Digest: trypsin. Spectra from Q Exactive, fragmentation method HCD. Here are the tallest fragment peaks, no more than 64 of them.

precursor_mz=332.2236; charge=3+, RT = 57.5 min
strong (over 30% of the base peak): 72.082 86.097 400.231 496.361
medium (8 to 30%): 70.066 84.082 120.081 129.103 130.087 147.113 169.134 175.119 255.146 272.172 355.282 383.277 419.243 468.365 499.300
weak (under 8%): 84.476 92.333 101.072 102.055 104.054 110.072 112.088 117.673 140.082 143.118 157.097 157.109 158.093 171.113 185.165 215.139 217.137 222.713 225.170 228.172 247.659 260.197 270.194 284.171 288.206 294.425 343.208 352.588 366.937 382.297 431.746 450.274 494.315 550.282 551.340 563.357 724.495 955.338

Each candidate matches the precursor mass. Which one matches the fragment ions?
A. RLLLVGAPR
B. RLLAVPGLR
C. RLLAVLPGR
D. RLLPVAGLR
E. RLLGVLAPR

Answer: A

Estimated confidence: firm
Interpreted peaks:
175.119	y1
272.172	y2
343.208	y3
400.231	y4
499.300	y5
270.194	b2
383.277	b3
496.361	b4
157.109	y1-18
158.093	y1-17
255.146	y2-17
355.282	a3
468.365	a4
129.103	int(VG-28)
157.097	int(VG)
70.066	immonium P
72.082	immonium V
86.097	immonium L/I
112.088	immonium R-17